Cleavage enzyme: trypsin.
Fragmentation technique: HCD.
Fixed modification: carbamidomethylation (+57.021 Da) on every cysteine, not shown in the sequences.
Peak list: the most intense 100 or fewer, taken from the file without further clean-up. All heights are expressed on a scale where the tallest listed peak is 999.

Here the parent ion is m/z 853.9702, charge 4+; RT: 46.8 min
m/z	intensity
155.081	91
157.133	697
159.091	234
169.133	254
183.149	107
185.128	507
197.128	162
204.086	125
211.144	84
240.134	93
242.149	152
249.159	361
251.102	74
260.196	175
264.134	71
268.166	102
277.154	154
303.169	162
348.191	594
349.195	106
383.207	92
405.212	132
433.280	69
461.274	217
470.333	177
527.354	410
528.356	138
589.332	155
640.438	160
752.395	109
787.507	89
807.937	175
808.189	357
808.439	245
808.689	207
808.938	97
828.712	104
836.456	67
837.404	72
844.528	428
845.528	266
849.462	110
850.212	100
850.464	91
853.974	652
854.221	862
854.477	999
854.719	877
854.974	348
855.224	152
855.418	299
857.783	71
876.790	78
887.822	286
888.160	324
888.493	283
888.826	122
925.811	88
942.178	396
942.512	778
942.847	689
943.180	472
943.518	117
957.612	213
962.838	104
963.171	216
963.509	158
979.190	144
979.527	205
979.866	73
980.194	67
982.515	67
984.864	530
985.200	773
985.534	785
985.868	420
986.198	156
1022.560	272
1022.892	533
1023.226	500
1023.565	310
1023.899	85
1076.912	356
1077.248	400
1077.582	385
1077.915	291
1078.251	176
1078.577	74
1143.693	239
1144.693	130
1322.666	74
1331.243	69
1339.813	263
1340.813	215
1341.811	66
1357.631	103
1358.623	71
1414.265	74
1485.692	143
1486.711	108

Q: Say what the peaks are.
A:
y2 260.196
y4 470.333
y5 527.354
y6 640.438
y7 787.507
y8 844.528
y9 957.612
y10 1143.693
y12 1339.813
y23(2+) 1331.243
y23(3+) 887.822
y24(3+) 942.178
y25(3+) 984.864
y26(3+) 1022.560
y27(3+) 1076.912
y27(4+) 807.937
b2 185.128
b3 348.191
b4 461.274
b5 589.332
b6 752.395
b24(3+) 962.838
a2 157.133
a4 433.280
parent-18(4+) 849.462
int(GP) 155.081
int(PV-28) 169.133
int(PI-28) 183.149
int(PV) 197.128
int(PI) 211.144
int(LQ) 242.149
int(LY-28) 249.159
int(LGP) 268.166
int(LY) 277.154
int(PVW) 383.207
int(YLQ) 405.212
imm W 159.091
b3 M+1 349.195
y5 M+1 528.356
y27(4+) M+1 808.189
y27(4+) M+2 808.439
y27(4+) M+3 808.689
y8 M+1 845.528
y23(3+) M+1 888.160
y23(3+) M+2 888.493
y23(3+) M+3 888.826
y24(3+) M+1 942.512
y24(3+) M+2 942.847
y24(3+) M+3 943.180
b24(3+) M+1 963.171
b24(3+) M+2 963.509
y25(3+) M+1 985.200
y25(3+) M+2 985.534
y25(3+) M+3 985.868
y26(3+) M+1 1022.892
y26(3+) M+2 1023.226
y26(3+) M+3 1023.565
y27(3+) M+1 1077.248
y27(3+) M+2 1077.582
y27(3+) M+3 1077.915
y10 M+1 1144.693
y12 M+1 1340.813
y12 M+2 1341.811

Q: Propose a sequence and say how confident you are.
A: ALYLQYTDETFRTTIEKPVWLGFLGPIIK
Est. probability: 99%